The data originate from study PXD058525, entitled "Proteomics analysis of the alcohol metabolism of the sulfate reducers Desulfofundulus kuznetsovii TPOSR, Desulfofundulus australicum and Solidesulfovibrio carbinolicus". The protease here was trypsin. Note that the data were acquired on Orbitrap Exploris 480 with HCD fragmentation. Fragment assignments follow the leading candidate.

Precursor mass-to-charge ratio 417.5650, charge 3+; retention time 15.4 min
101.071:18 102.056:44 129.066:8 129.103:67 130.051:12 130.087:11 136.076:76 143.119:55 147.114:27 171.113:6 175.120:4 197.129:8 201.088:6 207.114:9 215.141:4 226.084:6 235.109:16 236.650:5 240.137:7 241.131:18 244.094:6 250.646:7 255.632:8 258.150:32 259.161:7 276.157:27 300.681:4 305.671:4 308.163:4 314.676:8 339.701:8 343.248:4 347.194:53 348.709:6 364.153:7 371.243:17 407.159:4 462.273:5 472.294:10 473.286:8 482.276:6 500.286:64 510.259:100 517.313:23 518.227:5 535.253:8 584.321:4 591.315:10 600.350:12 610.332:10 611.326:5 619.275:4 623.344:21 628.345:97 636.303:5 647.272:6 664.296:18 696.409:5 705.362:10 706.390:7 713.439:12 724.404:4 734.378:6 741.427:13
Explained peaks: 510.259: y4; 628.345: b5; 136.076: imm Y; 129.103: y1-18; 500.286: b4; 347.194: y3; 102.056: imm E; 147.114: y1; 276.157: y2; 623.344: y5; 241.131: b2-17; 101.071: imm Q; 371.243: b3; 235.109: int(YA); 741.427: b6; 600.350: a5; 713.439: a6; 130.087: y1-17; 610.332: b5-18; 472.294: a4; 207.114: int(YA-28); 255.632: y4^2; 314.676: b5^2; 364.153: int(YAE); 250.646: b4^2; 201.088: int(AE); 734.378: y6-17; 482.276: b4-18; 343.248: a3; 724.404: b6-17; 305.671: b5-18^2
Peptide call: TRLEQIYAEK (99%)
Modified residues: none
Chemical formula: C55H91N15O18
Cleavages seen: 7 of 9
Neutral mass: 1249.673 Da
Residues whose order the peaks leave open: T1-L3